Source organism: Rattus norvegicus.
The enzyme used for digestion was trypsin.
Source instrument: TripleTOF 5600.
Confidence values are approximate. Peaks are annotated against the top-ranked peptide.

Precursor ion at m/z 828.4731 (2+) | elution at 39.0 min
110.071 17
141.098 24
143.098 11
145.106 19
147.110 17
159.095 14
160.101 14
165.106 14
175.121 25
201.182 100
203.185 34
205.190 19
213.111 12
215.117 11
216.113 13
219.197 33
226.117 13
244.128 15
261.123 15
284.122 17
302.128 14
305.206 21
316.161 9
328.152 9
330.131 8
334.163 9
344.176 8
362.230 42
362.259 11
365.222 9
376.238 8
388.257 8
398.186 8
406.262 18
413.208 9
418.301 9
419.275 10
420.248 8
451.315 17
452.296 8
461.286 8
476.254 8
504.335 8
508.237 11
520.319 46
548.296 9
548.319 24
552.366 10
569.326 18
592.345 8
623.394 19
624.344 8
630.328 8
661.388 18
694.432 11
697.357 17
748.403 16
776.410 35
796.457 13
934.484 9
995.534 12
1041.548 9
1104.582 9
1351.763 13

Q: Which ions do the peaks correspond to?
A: 451.315 [y1 +K[+304.2054]], 552.366 [y2 +T], 623.394 [y3 +A], 694.432 [y4 +A], 995.534 [y6 +DW], 362.230 [b1 +[+304.2054]-G], 548.319 [b2 +W], 661.388 [b3 +I], 776.410 [b4 +D], 1104.582 [b7 +WAA], 520.319 [a2], 226.117 [internal-AAT-H2O], 244.128 [internal-AAT], 159.095 [W immonium]

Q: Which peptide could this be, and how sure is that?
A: [+304.2054]-GWIDWAATK[+304.2054]
Conf.: almost certain, 99%

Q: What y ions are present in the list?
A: y1, y2, y3, y4 and y6.

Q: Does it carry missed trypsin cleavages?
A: Zero.